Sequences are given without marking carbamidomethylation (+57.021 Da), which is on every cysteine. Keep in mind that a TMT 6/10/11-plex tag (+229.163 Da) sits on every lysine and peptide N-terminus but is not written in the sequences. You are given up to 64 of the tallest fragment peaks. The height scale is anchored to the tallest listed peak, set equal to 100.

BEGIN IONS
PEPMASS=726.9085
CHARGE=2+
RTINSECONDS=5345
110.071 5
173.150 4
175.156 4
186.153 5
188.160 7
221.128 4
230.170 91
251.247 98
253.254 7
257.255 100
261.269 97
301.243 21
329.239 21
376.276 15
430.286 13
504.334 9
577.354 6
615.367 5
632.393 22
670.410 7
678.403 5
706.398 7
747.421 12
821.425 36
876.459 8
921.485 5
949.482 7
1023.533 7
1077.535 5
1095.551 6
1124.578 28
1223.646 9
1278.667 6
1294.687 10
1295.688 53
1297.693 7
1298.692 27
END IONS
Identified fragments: [(376.276, "y1 +K"), (504.334, "y2 +Q"), (632.393, "y3 +Q"), (747.421, "y4 +D"), (876.459, "y5 +E"), (1023.533, "y6 +F"), (1124.578, "y7 +T"), (329.239, "b1 +V"), (430.286, "b2 +T"), (577.354, "b3 +F"), (706.398, "b4 +E"), (821.425, "b5 +D"), (949.482, "b6 +Q"), (1077.535, "b7 +Q"), (615.367, "y3-NH3"), (301.243, "a1"), (678.403, "a4"), (921.485, "a6"), (230.170, "intact tag")]
Leading candidate: VTFEDQQK, 99%
Modifications: only the fixed ones
Formula: C59[13C]8H107N13[15N]2O20
Calculated monoisotopic mass: 1451.8026 Da
Precursor error: -0.1 ppm
Explained intensity: 42%
Bond coverage: 7 of 7
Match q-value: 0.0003
Protein's organism: Mytilus galloprovincialis

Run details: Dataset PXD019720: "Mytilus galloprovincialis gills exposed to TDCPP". The sample was sourced from Mytilus galloprovincialis. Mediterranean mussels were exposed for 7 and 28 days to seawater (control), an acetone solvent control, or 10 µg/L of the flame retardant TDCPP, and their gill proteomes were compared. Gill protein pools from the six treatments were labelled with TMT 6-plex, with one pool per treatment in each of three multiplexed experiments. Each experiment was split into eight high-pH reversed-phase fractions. The sample: run type: fraction series; material: gills; mixed conditions: control, solvent control (acetone) and TDCPP 10 µg/L at 7 and 28 days; extract: high pH reversed-phase peptide fraction; fraction: fraction 4. Proteins were cut into peptides with trypsin. Acquired on LTQ Orbitrap Elite.